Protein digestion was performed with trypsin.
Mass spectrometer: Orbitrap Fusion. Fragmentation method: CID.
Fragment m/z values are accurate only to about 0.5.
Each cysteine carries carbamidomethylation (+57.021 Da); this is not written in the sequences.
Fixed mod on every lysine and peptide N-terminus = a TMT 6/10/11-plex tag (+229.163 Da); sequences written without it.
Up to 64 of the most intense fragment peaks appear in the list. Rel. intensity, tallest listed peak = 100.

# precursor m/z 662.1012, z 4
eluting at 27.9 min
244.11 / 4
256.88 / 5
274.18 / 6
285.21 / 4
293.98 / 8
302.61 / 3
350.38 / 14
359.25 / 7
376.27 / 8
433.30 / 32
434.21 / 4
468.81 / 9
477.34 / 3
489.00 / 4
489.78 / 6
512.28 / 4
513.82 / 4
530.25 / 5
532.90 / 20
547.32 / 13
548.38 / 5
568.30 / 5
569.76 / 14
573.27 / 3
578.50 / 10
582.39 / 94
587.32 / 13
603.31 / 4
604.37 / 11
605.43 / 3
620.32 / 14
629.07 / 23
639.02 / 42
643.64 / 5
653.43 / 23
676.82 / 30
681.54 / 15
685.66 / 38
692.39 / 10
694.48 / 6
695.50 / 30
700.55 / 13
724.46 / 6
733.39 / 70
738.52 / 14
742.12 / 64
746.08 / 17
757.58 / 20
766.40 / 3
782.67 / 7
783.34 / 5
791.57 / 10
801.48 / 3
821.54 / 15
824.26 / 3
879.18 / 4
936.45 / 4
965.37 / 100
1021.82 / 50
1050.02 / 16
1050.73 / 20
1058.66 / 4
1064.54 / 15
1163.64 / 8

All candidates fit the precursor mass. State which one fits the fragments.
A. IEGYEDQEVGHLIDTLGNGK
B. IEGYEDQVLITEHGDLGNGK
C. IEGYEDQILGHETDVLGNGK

Option B: IEGYEDQVLITEHGDLGNGK. b and y ions with a match: 16 for A, 23 for B and 17 for C.

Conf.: secure
Fragment ions: y1 at 376.27; y2 at 433.30; y3 at 547.32; y3^2+ at 274.18; y4 at 604.37; y8^2+ at 513.82; y9^2+ at 578.50; y10^2+ at 629.07; y11^2+ at 685.66; y12^2+ at 742.12; y13^2+ at 791.57; b4 at 692.39; b5 at 821.54; b6 at 936.45; b6^2+ at 468.81; b7 at 1064.54; b7^2+ at 532.90; b8 at 1163.64; b8^2+ at 582.39; b9^2+ at 639.02; b10^2+ at 695.50; b11^2+ at 746.08; b13^2+ at 879.18; b15^2+ at 965.37; b16^2+ at 1021.82; y3-NH3 at 530.25; y4-NH3 at 587.32; b12-H2O^2+ at 801.48; b17^2+ or y17-H2O^2+ at 1050.02; y2 M+1 at 434.21; y3 M+1 at 548.38; y4 M+1 at 605.43